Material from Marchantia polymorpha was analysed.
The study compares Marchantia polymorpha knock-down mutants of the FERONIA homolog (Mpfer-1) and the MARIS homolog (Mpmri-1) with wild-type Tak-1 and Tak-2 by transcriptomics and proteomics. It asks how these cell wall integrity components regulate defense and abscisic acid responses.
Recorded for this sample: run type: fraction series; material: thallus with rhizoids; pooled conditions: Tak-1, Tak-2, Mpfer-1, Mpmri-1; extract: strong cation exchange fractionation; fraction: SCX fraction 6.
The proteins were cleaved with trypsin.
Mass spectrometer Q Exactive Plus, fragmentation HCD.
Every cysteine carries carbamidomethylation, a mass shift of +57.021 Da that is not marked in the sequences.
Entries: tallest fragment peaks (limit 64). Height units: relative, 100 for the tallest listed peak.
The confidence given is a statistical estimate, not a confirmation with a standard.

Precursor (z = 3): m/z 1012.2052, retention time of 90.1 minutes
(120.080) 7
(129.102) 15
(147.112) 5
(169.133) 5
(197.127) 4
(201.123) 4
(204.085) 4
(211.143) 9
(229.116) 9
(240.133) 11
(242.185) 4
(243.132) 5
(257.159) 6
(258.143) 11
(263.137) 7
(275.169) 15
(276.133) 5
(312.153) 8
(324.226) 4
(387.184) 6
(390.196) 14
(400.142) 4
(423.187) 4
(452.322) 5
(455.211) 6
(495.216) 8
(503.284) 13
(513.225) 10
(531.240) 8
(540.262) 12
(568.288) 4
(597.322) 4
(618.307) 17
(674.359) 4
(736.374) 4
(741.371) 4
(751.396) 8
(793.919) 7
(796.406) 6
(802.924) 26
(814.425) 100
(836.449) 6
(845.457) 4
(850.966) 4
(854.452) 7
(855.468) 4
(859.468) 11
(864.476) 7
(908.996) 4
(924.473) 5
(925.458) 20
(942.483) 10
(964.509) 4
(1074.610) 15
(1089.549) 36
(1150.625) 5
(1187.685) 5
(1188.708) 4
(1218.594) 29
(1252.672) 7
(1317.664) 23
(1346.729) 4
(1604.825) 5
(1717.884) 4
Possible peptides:
1) GSIEGSPIIKPAPVEEIVEFQPVDLDQK (prob. 0.99)
Molecular formula: C137H220N32O45
Calculated monoisotopic mass: 3033.5910 Da
Matched intensity: 84%
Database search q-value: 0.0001
Precursor neutral mass: 3033.594 Da
Ions assigned: [(120.080, "Imm-F"), (129.102, "y1-H2O"), (147.112, "y1"), (169.133, "internal PV-CO"), (197.127, "internal PV"), (201.123, "internal SI"), (211.143, "internal PI"), (229.116, "internal VE"), (240.133, "b3-H2O"), (242.185, "internal IK"), (243.132, "internal IE"), (257.159, "y2-H2O"), (258.143, "b3"), (275.169, "y2"), (276.133, "internal FQ"), (312.153, "internal PVD"), (324.226, "internal PII"), (387.184, "b4"), (390.196, "y3"), (452.322, "internal PIIK"), (455.211, "internal PVEE"), (503.284, "y4"), (513.225, "b6-H2O"), (531.240, "b6"), (540.262, "internal PVDLD"), (618.307, "y5"), (741.371, "b8"), (793.919, "b16-H2O^2"), (796.406, "y7-H2O"), (802.924, "b16^2"), (814.425, "y7"), (836.449, "b9-H2O"), (854.452, "b9"), (859.468, "b17^2"), (908.996, "b18^2"), (924.473, "y8-H2O"), (925.458, "y8-NH3"), (942.483, "y8"), (964.509, "b19-H2O^2"), (1089.549, "y9"), (1150.625, "b12"), (1218.594, "y10"), (1252.672, "y22^2"), (1317.664, "y11"), (1604.825, "b16")]